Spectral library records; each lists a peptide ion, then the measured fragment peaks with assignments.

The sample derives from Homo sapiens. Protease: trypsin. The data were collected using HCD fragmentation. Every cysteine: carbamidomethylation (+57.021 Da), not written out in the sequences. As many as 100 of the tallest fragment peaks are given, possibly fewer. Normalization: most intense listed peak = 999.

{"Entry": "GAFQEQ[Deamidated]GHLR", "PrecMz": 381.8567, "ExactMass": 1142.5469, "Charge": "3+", "peaks": {"120.081": [999, "imm F"],"426.208": [463, "y7-NH3++"],"425.714": [383, "y7-H2O++"],"740.373": [354, "y6"],"482.285": [276, "y4"],"611.330": [195, "y5"],"288.204": [176, "y2"],"165.103": 175,"361.685": [172, "y6-H2O++"],"175.120": [159, "y1"],"276.135": [139, "b3"],"490.735": 125,"129.067": [107, "b2"],"739.388": 103,"425.267": [72, "y3"],"417.202": 69,"425.221": 68,"259.109": 67,"610.343": 66,"241.646": [63, "y4++"],"213.135": [61, "y3++"],"297.162": 61,"851.401": [58, "y7-NH3"],"191.118": 55,"361.191": 53,"129.103": 49,"241.082": 48,"110.072": [46, "imm H"],"508.253": [46, "y8++"],"339.173": [44, "y8+++"],"593.319": 41,"490.242": 40,"416.707": 39,"434.719": [38, "y7++"],"722.362": [36, "y6-H2O"],"564.210": 35,"213.087": 35,"240.098": [34, "internal QE-H2O"],"195.075": 33,"850.419": [32, "y7-H2O"],"536.214": 30,"333.497": 29,"370.686": [28, "y6++"],"306.170": [27, "y5++"],"868.436": [27, "y7"],"352.681": 27,"173.130": 25,"407.171": 25,"405.181": [24, "internal FQE"],"212.105": 23,"507.765": 22,"131.050": 22,"244.167": 21,"231.115": 21,"258.110": [21, "internal QE"],"435.166": 21,"481.733": 19,"561.302": 19,"408.197": 17,"230.116": [17, "internal QE-CO"],"434.229": 17,"167.082": 16,"563.230": 15,"333.167": 14,"482.225": 13}}
P(correct): 99%

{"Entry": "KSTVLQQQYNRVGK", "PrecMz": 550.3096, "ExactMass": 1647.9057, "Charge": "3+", "peaks": {"288.203": 999,"129.102": [363, "y1-H2O"],"736.412": [321, "y6"],"864.469": [195, "y7"],"573.347": [181, "y5"],"270.145": [181, "internal STV-H2O"],"175.119": 163,"416.250": [128, "b4"],"533.271": 119,"992.532": [115, "y8"],"204.134": [104, "y2"],"136.076": [97, "imm Y"],"529.334": [92, "b5"],"683.386": 88,"147.113": [88, "y1"],"288.156": [84, "internal STV"],"242.150": 80,"975.502": [75, "y8-NH3"],"1233.669": [72, "y10"],"173.129": 71,"201.124": 70,"847.444": [67, "y7-NH3"],"608.315": 64,"240.098": 62,"130.086": [62, "y1-NH3"],"657.393": [60, "b6"],"428.221": 60,"1103.560": [59, "y9-NH3"],"761.416": [57, "y13++ isotope"],"1120.594": [54, "y9"],"120.081": 54,"185.165": 52,"110.071": 51,"760.912": [50, "y13++"],"221.084": 49,"617.337": [49, "y10++"],"257.125": 47,"993.521": 47,"501.339": [43, "a5"],"181.097": 43,"403.229": 41,"459.303": [41, "y4"],"546.361": 41,"189.087": 40,"752.397": [39, "y13-NH3++"],"896.492": [39, "b8-NH3"],"545.265": 39,"543.276": 39,"522.267": 38,"303.202": [38, "y3"],"719.382": [37, "y6-NH3"],"401.240": [37, "internal STVL"],"554.341": 37,"855.426": 36,"342.195": 34,"199.108": [33, "b2-NH3"],"216.134": [33, "b2"],"747.856": 33,"511.324": [33, "b5-H2O"],"129.066": 31,"171.113": 31,"958.469": 30,"487.761": 30,"186.124": [30, "y2-H2O"],"388.255": [29, "a4"],"488.256": [29, "y8-NH3++"],"379.693": 29,"133.043": 29,"1086.535": 28,"195.076": 28,"398.240": [28, "b4-H2O"],"1216.638": [27, "y10-NH3"],"399.224": [27, "b4-NH3"],"445.251": 26,"216.097": 26,"640.366": [26, "b6-NH3"],"225.043": 26,"354.179": 26,"212.103": 25,"239.114": 25,"615.285": 25,"355.198": 25,"157.108": 25,"225.123": 25,"158.092": 24,"676.288": 24,"271.177": 23,"586.334": 23,"263.104": 23,"1137.040": 23,"341.219": [23, "internal VLQ"],"688.885": 23,"870.453": 22,"167.082": 22,"510.272": 21,"128.082": 19,"943.750": 18,"368.156": 18,"414.630": 18,"661.984": 18}}
P(correct): 99%

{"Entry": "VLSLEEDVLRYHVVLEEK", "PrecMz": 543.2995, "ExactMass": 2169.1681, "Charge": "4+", "peaks": {"879.455": [999, "y14++"],"173.128": 995,"185.165": [741, "a2"],"815.436": [479, "y13++ isotope"],"201.123": 464,"979.516": [384, "y16++"],"814.937": [383, "y13++"],"653.679": [335, "y16+++ isotope"],"213.160": [290, "b2"],"935.993": [260, "y15++"],"870.482": 226,"750.415": [211, "y12++"],"653.343": [206, "y16+++"],"980.051": 200,"716.437": 199,"483.754": 189,"276.157": [171, "y2"],"936.524": 157,"624.349": 145,"518.293": 141,"580.985": 136,"880.495": 125,"692.915": [120, "y11++"],"617.367": 118,"405.203": [114, "y3"],"586.647": [112, "y14+++"],"691.393": 108,"258.148": [106, "y2-H2O"],"580.648": 104,"750.938": 103,"1254.723": 96,"771.187": 94,"330.167": [90, "internal SLE"],"1909.655": 87,"243.135": 80,"1857.571": 79,"853.666": 65,"1481.721": 65,"1659.676": 64,"462.609": 64,"857.708": 63,"404.046": 63,"764.956": 63,"129.103": [63, "y1-H2O"],"559.653": 61,"811.064": 60,"147.114": [60, "y1"],"634.306": 60,"832.973": 59,"620.831": 58,"915.264": 58,"185.179": 57,"586.828": [57, "y9++"],"114.365": 56,"483.977": 56,"296.201": 55,"110.071": [54, "imm H"],"102.131": 53,"510.310": 53,"598.871": 53,"486.072": 52,"220.912": 52,"476.407": 52,"520.784": 52,"352.174": 50,"166.772": 48,"189.707": 48,"361.798": 47,"123.981": 47}}
P(correct): 99%